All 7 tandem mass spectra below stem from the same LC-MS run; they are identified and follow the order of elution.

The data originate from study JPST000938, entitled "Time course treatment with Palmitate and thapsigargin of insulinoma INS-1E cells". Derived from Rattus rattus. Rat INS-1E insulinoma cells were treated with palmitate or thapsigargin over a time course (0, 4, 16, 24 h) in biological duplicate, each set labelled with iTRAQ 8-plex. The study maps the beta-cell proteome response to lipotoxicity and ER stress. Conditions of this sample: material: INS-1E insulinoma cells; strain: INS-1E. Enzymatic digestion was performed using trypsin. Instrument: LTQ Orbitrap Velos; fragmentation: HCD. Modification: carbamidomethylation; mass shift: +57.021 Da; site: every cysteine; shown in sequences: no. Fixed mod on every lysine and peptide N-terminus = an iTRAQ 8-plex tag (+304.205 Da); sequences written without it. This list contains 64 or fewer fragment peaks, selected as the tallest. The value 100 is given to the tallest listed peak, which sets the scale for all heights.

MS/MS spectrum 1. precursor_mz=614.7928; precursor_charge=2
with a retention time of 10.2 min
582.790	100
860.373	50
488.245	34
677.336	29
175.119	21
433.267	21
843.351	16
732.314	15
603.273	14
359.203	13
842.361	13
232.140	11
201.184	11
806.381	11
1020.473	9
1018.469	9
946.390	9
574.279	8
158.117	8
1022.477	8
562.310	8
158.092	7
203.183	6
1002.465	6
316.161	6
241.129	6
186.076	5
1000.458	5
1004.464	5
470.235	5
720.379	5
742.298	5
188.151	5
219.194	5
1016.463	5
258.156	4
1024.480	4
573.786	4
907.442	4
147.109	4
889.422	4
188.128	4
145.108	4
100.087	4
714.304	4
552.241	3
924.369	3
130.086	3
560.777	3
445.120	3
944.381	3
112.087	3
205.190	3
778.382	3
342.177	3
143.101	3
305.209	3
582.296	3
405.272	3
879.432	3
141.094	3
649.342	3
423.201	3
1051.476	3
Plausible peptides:
1. QEDETM[Oxidation]R (near certain, 99%)
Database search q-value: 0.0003 | Residues the ladder does not order: T5-M6
Peak labels:
582.790	100 precursor-CH4SO++
860.373	50 ?
488.245	34 y4-CH4SO
677.336	29 b3
175.119	21 y1
433.267	21 b1
843.351	16 ?
732.314	15 y6-CH4SO
603.273	14 y5-CH4SO
359.203	13 y3-CH4SO
842.361	13 ?
232.140	11 ?
201.184	11 ?
806.381	11 b4
1020.473	9 ?
1018.469	9 ?
946.390	9 ?
574.279	8 ?
158.117	8 ?
1022.477	8 ?
562.310	8 b2
158.092	7 y1-NH3
203.183	6 ?
1002.465	6 ?
316.161	6 ?
241.129	6 ?
186.076	5 ?
1000.458	5 ?
1004.464	5 ?
470.235	5 ?
720.379	5 ?
742.298	5 ?
188.151	5 ?
219.194	5 ?
1016.463	5 ?
258.156	4 y2-CH4SO
1024.480	4 ?
573.786	4 ?
907.442	4 ?
147.109	4 ?
889.422	4 b5-H2O
188.128	4 ?
145.108	4 ?
100.087	4 ?
714.304	4 ?
552.241	3 y4
924.369	3 ?
130.086	3 ?
560.777	3 ?
445.120	3 ?
944.381	3 ?
112.087	3 Imm-R-NH3
205.190	3 ?
778.382	3 a4
342.177	3 ?
143.101	3 ?
305.209	3 whole tag
582.296	3 ?
405.272	3 a1
879.432	3 ?
141.094	3 ?
649.342	3 a3
423.201	3 y3
1051.476	3 ?

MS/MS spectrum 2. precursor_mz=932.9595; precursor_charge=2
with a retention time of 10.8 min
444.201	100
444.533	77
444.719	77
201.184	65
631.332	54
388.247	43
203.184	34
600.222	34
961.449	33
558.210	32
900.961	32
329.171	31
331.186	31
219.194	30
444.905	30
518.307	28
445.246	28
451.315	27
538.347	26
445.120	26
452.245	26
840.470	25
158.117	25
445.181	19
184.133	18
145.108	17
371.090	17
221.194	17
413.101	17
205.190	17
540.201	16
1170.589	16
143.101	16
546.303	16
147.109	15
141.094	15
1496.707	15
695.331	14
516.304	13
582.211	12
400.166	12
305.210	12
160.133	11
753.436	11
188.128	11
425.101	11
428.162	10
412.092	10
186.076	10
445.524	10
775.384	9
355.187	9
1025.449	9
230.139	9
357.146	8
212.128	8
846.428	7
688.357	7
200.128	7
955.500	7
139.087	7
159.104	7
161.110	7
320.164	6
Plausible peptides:
1. M[Oxidation]QDGSADSSQSK (very likely, 90%)
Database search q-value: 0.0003 | Residues the ladder does not order: Q2-D3, G4-A6, S9-Q10
Peak labels:
444.201	100 ?
444.533	77 ?
444.719	77 ?
201.184	65 ?
631.332	54 b3-CH4SO
388.247	43 ?
203.184	34 ?
600.222	34 ?
961.449	33 b7-CH4SO
558.210	32 ?
900.961	32 precursor-CH4SO++
329.171	31 ?
331.186	31 ?
219.194	30 ?
444.905	30 ?
518.307	28 ?
445.246	28 ?
451.315	27 y1
538.347	26 y2
445.120	26 ?
452.245	26 b1
840.470	25 y5
158.117	25 ?
445.181	19 ?
184.133	18 ?
145.108	17 ?
371.090	17 ?
221.194	17 ?
413.101	17 ?
205.190	17 ?
540.201	16 ?
1170.589	16 y9
143.101	16 ?
546.303	16 ?
147.109	15 ?
141.094	15 ?
1496.707	15 ?
695.331	14 b3
516.304	13 b2-CH4SO
582.211	12 ?
400.166	12 ?
305.210	12 whole tag
160.133	11 ?
753.436	11 y4
188.128	11 ?
425.101	11 ?
428.162	10 ?
412.092	10 ?
186.076	10 ?
445.524	10 ?
775.384	9 b5-CH4SO
355.187	9 ?
1025.449	9 b7
230.139	9 ?
357.146	8 ?
212.128	8 ?
846.428	7 b6-CH4SO
688.357	7 b4-CH4SO
200.128	7 ?
955.500	7 y6
139.087	7 ?
159.104	7 ?
161.110	7 ?
320.164	6 ?

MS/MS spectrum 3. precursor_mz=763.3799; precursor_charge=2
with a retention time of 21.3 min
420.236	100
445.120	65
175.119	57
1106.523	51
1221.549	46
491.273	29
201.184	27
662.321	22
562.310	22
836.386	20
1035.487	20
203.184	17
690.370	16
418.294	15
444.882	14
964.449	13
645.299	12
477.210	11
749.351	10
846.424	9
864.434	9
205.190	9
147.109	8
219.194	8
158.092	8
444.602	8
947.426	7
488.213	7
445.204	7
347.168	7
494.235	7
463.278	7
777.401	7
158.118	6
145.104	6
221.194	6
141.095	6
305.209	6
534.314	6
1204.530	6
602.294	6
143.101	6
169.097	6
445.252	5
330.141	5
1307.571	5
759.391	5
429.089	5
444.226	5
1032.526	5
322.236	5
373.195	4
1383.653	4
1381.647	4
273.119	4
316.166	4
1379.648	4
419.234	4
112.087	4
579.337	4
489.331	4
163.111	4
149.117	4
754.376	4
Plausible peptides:
1. DAAQSSPAFGDR (near certain, 99%)
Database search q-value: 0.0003 | Residues the ladder does not order: P7-A8, G10-D11
Peak labels:
420.236	100 b1
445.120	65 ?
175.119	57 y1
1106.523	51 y11
1221.549	46 ?
491.273	29 b2
201.184	27 ?
662.321	22 y6
562.310	22 b3
836.386	20 y8
1035.487	20 y10
203.184	17 ?
690.370	16 b4
418.294	15 ?
444.882	14 ?
964.449	13 y9
645.299	12 y6-NH3
477.210	11 y4-NH3
749.351	10 y7
846.424	9 b6-H2O
864.434	9 b6
205.190	9 ?
147.109	8 ?
219.194	8 ?
158.092	8 y1-NH3
444.602	8 ?
947.426	7 y9-NH3
488.213	7 internal PAFGD
445.204	7 ?
347.168	7 y3
494.235	7 y4
463.278	7 a2
777.401	7 b5
158.118	6 ?
145.104	6 ?
221.194	6 ?
141.095	6 ?
305.209	6 whole tag
534.314	6 a3
1204.530	6 ?
602.294	6 ?
143.101	6 ?
169.097	6 internal PA
445.252	5 ?
330.141	5 y3-NH3
1307.571	5 ?
759.391	5 b5-H2O
429.089	5 ?
444.226	5 ?
1032.526	5 b8
322.236	5 ?
373.195	4 ?
1383.653	4 ?
1381.647	4 ?
273.119	4 y2-NH3
316.166	4 internal PAF
1379.648	4 ?
419.234	4 ?
112.087	4 Imm-R-NH3
579.337	4 ?
489.331	4 ?
163.111	4 ?
149.117	4 ?
754.376	4 precursor-H2O++

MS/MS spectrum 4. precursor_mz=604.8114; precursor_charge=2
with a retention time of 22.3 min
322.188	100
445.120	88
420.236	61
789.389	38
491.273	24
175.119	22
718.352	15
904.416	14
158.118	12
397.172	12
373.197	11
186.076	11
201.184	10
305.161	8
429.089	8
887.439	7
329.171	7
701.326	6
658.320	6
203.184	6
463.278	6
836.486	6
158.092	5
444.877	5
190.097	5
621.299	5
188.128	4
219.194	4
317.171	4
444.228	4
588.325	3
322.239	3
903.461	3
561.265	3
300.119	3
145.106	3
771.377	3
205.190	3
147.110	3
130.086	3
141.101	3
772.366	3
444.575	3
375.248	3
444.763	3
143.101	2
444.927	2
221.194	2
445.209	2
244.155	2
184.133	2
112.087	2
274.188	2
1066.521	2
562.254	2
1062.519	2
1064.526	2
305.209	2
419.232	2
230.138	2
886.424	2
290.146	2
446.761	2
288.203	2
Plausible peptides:
1. DAPPSDFR (near certain, 99%)
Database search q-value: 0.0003 | Residues the ladder does not order: P4-D6
Peak labels:
322.188	100 y2
445.120	88 ?
420.236	61 b1
789.389	38 y7
491.273	24 b2
175.119	22 y1
718.352	15 y6
904.416	14 ?
158.118	12 ?
397.172	12 internal PPSD
373.197	11 ?
186.076	11 ?
201.184	10 ?
305.161	8 y2-NH3
429.089	8 ?
887.439	7 b6
329.171	7 ?
701.326	6 y6-NH3
658.320	6 ?
203.184	6 ?
463.278	6 a2
836.486	6 ?
158.092	5 y1-NH3
444.877	5 ?
190.097	5 ?
621.299	5 y5
188.128	4 ?
219.194	4 ?
317.171	4 ?
444.228	4 ?
588.325	3 b3
322.239	3 ?
903.461	3 ?
561.265	3 ?
300.119	3 internal PSD
145.106	3 ?
771.377	3 y7-H2O
205.190	3 ?
147.110	3 ?
130.086	3 ?
141.101	3 ?
772.366	3 y7-NH3
444.575	3 ?
375.248	3 ?
444.763	3 ?
143.101	2 ?
444.927	2 ?
221.194	2 ?
445.209	2 ?
244.155	2 ?
184.133	2 ?
112.087	2 Imm-R-NH3
274.188	2 ?
1066.521	2 ?
562.254	2 ?
1062.519	2 ?
1064.526	2 ?
305.209	2 whole tag
419.232	2 ?
230.138	2 ?
886.424	2 ?
290.146	2 ?
446.761	2 ?
288.203	2 ?

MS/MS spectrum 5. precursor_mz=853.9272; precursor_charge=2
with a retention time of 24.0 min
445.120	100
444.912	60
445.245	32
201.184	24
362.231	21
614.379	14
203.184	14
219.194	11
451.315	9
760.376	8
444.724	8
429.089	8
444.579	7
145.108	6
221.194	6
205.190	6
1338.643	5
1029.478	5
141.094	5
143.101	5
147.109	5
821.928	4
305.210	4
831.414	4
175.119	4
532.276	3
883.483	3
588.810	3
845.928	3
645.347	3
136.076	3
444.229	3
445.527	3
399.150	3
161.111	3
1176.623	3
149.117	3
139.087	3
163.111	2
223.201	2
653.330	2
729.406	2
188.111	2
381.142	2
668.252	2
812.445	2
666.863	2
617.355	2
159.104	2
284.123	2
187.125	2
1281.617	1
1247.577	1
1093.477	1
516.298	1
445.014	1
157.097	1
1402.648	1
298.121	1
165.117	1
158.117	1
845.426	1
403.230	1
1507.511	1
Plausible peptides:
1. GPGEDAM[Oxidation]DYK (near certain, 99%)
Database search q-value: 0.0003 | Residues the ladder does not order: P2-E4
Peak labels:
445.120	100 ?
444.912	60 ?
445.245	32 ?
201.184	24 ?
362.231	21 b1
614.379	14 y2
203.184	14 ?
219.194	11 ?
451.315	9 y1
760.376	8 b5
444.724	8 ?
429.089	8 ?
444.579	7 ?
145.108	6 ?
221.194	6 ?
205.190	6 ?
1338.643	5 ?
1029.478	5 b8-CH4SO
141.094	5 ?
143.101	5 ?
147.109	5 ?
821.928	4 precursor-CH4SO++
305.210	4 whole tag
831.414	4 b6
175.119	4 ?
532.276	3 ?
883.483	3 y5-CH4SO
588.810	3 ?
845.928	3 ?
645.347	3 b4
136.076	3 Imm-Y
444.229	3 ?
445.527	3 ?
399.150	3 ?
161.111	3 ?
1176.623	3 ?
149.117	3 ?
139.087	3 ?
163.111	2 ?
223.201	2 ?
653.330	2 ?
729.406	2 y3
188.111	2 ?
381.142	2 ?
668.252	2 ?
812.445	2 y4-CH4SO
666.863	2 ?
617.355	2 a4
159.104	2 ?
284.123	2 ?
187.125	2 ?
1281.617	1 y9-CH4SO
1247.577	1 ?
1093.477	1 b8
516.298	1 ?
445.014	1 ?
157.097	1 ?
1402.648	1 ?
298.121	1 ?
165.117	1 ?
158.117	1 ?
845.426	1 ?
403.230	1 ?
1507.511	1 ?

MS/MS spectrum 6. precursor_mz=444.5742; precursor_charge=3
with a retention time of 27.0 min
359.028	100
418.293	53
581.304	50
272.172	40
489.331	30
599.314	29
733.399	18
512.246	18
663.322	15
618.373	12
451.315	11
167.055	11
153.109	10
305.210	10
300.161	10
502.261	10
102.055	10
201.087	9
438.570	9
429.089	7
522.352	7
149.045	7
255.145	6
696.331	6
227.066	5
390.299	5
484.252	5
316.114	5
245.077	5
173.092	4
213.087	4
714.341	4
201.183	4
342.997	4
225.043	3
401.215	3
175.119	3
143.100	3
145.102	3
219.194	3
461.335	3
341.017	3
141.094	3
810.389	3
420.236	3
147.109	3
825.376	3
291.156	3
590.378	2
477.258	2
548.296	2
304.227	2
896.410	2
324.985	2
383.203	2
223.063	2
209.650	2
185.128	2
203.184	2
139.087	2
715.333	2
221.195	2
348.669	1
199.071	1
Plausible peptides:
1. LAEDPTEPR (near certain, 99%)
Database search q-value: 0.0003 | Residues the ladder does not order: none
Peak labels:
359.028	100 ?
418.293	53 b1
581.304	50 y5-H2O
272.172	40 y2
489.331	30 b2
599.314	29 y5
733.399	18 b4
512.246	18 ?
663.322	15 ?
618.373	12 b3
451.315	11 ?
167.055	11 ?
153.109	10 ?
305.210	10 whole tag
300.161	10 y5++
502.261	10 y4
102.055	10 Imm-E
201.087	9 internal AE
438.570	9 precursor-H2O+++
429.089	7 ?
522.352	7 ?
149.045	7 ?
255.145	6 y2-NH3
696.331	6 y6-H2O
227.066	5 internal ED-H2O
390.299	5 a1
484.252	5 y4-H2O
316.114	5 internal AED
245.077	5 internal ED
173.092	4 internal AE-CO
213.087	4 internal DP
714.341	4 y6
201.183	4 ?
342.997	4 ?
225.043	3 ?
401.215	3 y3
175.119	3 y1
143.100	3 ?
145.102	3 ?
219.194	3 ?
461.335	3 a2
341.017	3 ?
141.094	3 ?
810.389	3 ?
420.236	3 ?
147.109	3 ?
825.376	3 y7-H2O
291.156	3 y5-H2O++
590.378	2 a3
477.258	2 ?
548.296	2 ?
304.227	2 ?
896.410	2 y8-H2O
324.985	2 ?
383.203	2 y3-H2O
223.063	2 ?
209.650	2 ?
185.128	2 ?
203.184	2 ?
139.087	2 ?
715.333	2 y6 M+1
221.195	2 ?
348.669	1 y6-H2O++
199.071	1 ?

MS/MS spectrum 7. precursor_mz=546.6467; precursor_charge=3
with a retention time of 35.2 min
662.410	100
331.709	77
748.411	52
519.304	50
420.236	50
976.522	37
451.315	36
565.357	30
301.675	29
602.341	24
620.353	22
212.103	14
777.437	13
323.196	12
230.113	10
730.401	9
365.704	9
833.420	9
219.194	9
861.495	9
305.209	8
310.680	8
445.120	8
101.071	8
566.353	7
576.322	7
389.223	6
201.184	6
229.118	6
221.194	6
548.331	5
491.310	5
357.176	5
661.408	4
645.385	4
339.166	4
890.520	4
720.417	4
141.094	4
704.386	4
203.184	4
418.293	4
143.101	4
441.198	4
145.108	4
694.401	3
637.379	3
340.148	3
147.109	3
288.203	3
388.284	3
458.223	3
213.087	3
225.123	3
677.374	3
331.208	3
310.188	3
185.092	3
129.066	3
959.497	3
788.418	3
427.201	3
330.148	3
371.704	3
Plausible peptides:
1. DVTQLDPNK (near certain, 99%)
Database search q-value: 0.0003 | Residues the ladder does not order: none
Peak labels:
662.410	100 y3
331.709	77 y3++
748.411	52 b4
519.304	50 b2
420.236	50 b1
976.522	37 b6
451.315	36 y1
565.357	30 y2
301.675	29 ?
602.341	24 b3-H2O
620.353	22 b3
212.103	14 internal PN
777.437	13 y4
323.196	12 y3-NH3++
230.113	10 internal TQ
730.401	9 b4-H2O
365.704	9 ?
833.420	9 ?
219.194	9 ?
861.495	9 b5
305.209	8 whole tag
310.680	8 ?
445.120	8 ?
101.071	8 Imm-Q
566.353	7 y2 M+1
576.322	7 ?
389.223	6 y4++
201.184	6 ?
229.118	6 internal LD
221.194	6 ?
548.331	5 y2-NH3
491.310	5 a2
357.176	5 internal QLD
661.408	4 ?
645.385	4 y3-NH3
339.166	4 ?
890.520	4 y5
720.417	4 a4
141.094	4 ?
704.386	4 ?
203.184	4 ?
418.293	4 ?
143.101	4 ?
441.198	4 ?
145.108	4 ?
694.401	3 ?
637.379	3 ?
340.148	3 ?
147.109	3 ?
288.203	3 ?
388.284	3 ?
458.223	3 internal TQLD
213.087	3 internal DP
225.123	3 ?
677.374	3 ?
331.208	3 ?
310.188	3 ?
185.092	3 internal DP-CO
129.066	3 ?
959.497	3 b6-NH3
788.418	3 ?
427.201	3 ?
330.148	3 ?
371.704	3 ?